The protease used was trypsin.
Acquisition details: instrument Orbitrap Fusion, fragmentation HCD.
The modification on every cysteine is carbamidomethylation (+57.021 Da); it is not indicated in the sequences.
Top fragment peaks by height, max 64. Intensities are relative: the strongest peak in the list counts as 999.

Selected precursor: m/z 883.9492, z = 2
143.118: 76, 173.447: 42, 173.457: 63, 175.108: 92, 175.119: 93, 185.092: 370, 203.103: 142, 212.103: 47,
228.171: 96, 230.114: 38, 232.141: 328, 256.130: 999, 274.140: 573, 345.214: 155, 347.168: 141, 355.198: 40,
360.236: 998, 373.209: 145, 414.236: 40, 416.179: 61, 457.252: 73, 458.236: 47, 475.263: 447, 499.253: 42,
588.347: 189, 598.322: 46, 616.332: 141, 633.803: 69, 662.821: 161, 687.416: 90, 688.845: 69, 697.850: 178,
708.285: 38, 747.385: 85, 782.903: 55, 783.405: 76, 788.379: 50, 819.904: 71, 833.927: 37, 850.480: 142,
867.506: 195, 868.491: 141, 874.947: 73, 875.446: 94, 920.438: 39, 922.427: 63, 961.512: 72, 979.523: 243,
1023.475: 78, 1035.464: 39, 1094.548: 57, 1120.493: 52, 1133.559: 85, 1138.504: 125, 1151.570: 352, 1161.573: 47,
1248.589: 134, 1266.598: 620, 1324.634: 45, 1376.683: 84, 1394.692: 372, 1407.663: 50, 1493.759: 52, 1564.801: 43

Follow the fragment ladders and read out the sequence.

Precursor m/z 883.9492 at 2+ works out to 1765.884 Da neutral mass.

We read the y series from the C-terminus, starting from water plus a proton (19.018):
y 360.236: +341.218 = a gap, not read here
y 475.263: +115.027 = perhaps D
y 588.347: +113.084 = L/I
y 687.416: +99.069 = V
y 850.480: +163.064 = Y
y 979.523: +129.043 = E
y 1094.548: +115.025 = D
y 1151.570: +57.022 = G
y 1266.598: +115.028 = D
y 1394.692: +128.094 = K
y 1493.759: +99.067 = V
y 1564.801: +71.042 = A
MH+ minus the last y ion: 202.09 = a gap, perhaps A + M, or T + T

b ladder as read from the N-terminus, with a proton (1.007) as the base:
b2 203.103: +202.096 = a gap, perhaps A + M, or T + T
b3 274.140: +71.037 = A
b4 373.209: +99.069 = V
b6 616.332: +243.123 = a gap, perhaps D + K, or R + S
b8 788.379: +172.047 = a gap, perhaps D + G
b 1407.663: +619.284 = a gap, not read here
Whole peptide (MH+, less water) minus the last b ion: 341.22 = a gap, not read here

Result: {202.096}AVKDGDEYVL{115.027}{341.218}, incomplete where a mass is shown. Any L could be I.

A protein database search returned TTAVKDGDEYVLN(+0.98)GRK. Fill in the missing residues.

Gap 202.096 -> TT (202.095)
Gap 115.027 -> N(+0.98) (115.027)
Gap 341.218 -> GRK (341.218)
Its calculated mass is 1765.885 Da, and the precursor gives 1765.884.

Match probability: 0.99
Peak identities:
m/z 360.236: y3
m/z 475.263: y4
m/z 588.347: y5
m/z 687.416: y6
m/z 850.480: y7
m/z 979.523: y8
m/z 1094.548: y9
m/z 1151.570: y10
m/z 1266.598: y11
m/z 633.803: y11++
m/z 1394.692: y12
m/z 697.850: y12++
m/z 1493.759: y13
m/z 747.385: y13++
m/z 1564.801: y14
m/z 782.903: y14++
m/z 203.103: b2
m/z 274.140: b3
m/z 373.209: b4
m/z 616.332: b6
m/z 788.379: b8
m/z 1407.663: b13
m/z 457.252: y4-H2O
m/z 458.236: y4-NH3
m/z 961.512: y8-H2O
m/z 1133.559: y10-H2O
m/z 1248.589: y11-H2O
m/z 1376.683: y12-H2O
m/z 688.845: y12-H2O++
m/z 185.092: b2-H2O
m/z 256.130: b3-H2O
m/z 355.198: b4-H2O
m/z 598.322: b6-H2O
m/z 175.108: a2
m/z 345.214: a4
m/z 874.947: parent-H2O++
m/z 228.171: int VK
m/z 414.236: int AVKD
m/z 416.179: int KDGD
m/z 783.405: y14++ isotope
m/z 875.446: parent-H2O++ isotope